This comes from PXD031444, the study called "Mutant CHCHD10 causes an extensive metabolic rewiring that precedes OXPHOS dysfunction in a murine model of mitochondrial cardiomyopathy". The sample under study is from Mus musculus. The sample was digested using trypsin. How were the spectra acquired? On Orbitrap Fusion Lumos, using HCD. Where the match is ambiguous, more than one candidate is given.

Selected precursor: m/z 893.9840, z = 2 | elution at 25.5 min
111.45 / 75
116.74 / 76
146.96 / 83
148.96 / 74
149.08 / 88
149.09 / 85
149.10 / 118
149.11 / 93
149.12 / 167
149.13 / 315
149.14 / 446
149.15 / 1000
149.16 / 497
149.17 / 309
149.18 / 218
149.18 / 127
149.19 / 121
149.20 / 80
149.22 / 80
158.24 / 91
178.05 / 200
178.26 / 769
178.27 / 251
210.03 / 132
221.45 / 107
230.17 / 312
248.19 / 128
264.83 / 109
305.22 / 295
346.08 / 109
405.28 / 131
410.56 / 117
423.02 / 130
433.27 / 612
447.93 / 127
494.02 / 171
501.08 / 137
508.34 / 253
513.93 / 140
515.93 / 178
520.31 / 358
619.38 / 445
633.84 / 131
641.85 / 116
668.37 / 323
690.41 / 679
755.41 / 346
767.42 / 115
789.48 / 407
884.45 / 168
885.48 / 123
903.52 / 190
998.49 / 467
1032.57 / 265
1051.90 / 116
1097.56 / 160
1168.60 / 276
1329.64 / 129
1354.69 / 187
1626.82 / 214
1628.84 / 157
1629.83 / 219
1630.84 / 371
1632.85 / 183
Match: [+304.2071]-QSVAVNESC[+57.0215]GK[+304.2071] (confident)
Formula: C62[13C]14H129N17[15N]4O25S; Theoretical neutral mass: 1785.9540 Da; Error: -0.3 ppm; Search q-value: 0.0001; Protein match: Zyxin (Zyx, Q62523); Position in protein: 368-378
Marked peaks: 305.22 intact tag, 405.28 a(1)+, 433.27 b(1)+, 508.34 y(2)+, 520.31 b(2)+, 619.38 b(3)+, 668.37 y(3)+, 690.41 b(4)+, 755.41 y(4)+, 789.48 b(5)+, 884.45 y(5)+, 885.48 p-NH3++, 903.52 b(6)+, 998.49 y(6)+, 1032.57 b(7)+, 1097.56 y(7)+, 1168.60 y(8)+, 1354.69 y(10)+